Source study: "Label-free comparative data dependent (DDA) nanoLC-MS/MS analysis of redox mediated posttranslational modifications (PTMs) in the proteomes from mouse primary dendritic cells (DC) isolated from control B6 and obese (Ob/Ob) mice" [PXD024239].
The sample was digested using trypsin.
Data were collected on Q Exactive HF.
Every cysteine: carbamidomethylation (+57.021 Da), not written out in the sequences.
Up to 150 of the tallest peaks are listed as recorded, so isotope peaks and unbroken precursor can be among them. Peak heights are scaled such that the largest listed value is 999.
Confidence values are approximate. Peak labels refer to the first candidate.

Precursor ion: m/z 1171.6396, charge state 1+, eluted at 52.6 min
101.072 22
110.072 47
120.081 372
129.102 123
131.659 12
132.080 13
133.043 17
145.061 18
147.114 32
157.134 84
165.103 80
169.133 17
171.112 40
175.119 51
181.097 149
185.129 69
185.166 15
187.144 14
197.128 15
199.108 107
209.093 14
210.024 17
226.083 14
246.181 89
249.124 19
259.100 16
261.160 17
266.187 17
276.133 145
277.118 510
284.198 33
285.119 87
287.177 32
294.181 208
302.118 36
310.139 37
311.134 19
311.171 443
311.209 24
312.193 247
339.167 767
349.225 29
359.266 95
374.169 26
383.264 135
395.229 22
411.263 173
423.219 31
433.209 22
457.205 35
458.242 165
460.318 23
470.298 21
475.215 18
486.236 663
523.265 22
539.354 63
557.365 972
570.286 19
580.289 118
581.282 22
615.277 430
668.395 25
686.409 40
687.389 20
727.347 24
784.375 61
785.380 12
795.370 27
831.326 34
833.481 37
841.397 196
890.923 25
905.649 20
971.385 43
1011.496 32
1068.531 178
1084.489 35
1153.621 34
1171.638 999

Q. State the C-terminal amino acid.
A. It is lysine (K).

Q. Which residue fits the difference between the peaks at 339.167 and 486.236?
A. The distance between the peaks is 147.069, which fits the residue mass of phenylalanine (F), 147.068.

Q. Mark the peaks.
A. 147.114 y1+; 246.181 y2+; 359.266 y3+; 460.318 y4+; 557.365 y5+; 686.409 y6+; 833.481 y7+; 339.167 b4+; 486.236 b5+; 615.277 b6+; 129.102 y1-H2O+; 539.354 y5-H2O+; 668.395 y6-H2O+; 795.370 b8-H2O+; 311.171 a4+; 458.242 a5+; 1153.621 prec-H2O+; 1171.638 prec+; 171.112 int. PT-CO; 181.097 int. PT-H2O; 199.108 int. PT; 249.124 int. FE-CO; 277.118 int. FE; 294.181 int. PTI-H2O; 312.193 int. PTI; 374.169 int. FEP; 411.263 int. PTIV; 433.209 int. GVFE; 101.072 imm Q; 120.081 imm F

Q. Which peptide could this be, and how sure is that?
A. (-17.03)-QAGVFEPTIVK
Reliability: 99%
Close rivals: none

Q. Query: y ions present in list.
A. y1, y2, y3, y4, y5, y6 and y7.